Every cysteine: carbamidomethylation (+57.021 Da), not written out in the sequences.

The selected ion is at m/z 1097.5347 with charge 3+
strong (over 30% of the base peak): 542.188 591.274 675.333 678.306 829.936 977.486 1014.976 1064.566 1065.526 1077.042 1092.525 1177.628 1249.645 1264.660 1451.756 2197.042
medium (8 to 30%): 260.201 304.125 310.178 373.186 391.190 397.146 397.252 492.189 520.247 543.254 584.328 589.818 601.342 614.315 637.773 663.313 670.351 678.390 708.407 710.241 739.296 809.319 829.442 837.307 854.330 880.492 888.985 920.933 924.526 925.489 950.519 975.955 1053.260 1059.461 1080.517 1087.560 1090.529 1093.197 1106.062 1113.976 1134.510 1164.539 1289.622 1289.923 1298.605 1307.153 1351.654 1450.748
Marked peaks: {"260.20": "y2+ +LK", "708.41": "y6+", "950.52": "y8+ +NQ", "1064.57": "y9+ +N", "1177.63": "y10+ +I", "1264.66": "y11+ +S", "1450.75": "y12+ +W", "880.49": "y15++ +PIV", "1307.15": "y23++", "591.27": "b6+", "678.31": "b7+ +S", "614.32": "b7-CH4SO+", "373.19": "int(VWS)"}
Match: GTM(ox)ALTSPSCTSFSSPIVWSINNQGMFILK
Probability correct: 90%
Chemical formula: C145H228N36O45S3
Error: +0.0 ppm
Backbone bonds with an ion: 10 of 29
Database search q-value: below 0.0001
Protein's organism: Flavobacterium johnsoniae
Measured neutral mass: 3289.582 Da

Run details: The sample was taken from Flavobacterium johnsoniae. The sample: medium: CYE medium. The protease here was trypsin. Mass spectrometer: timsTOF Pro.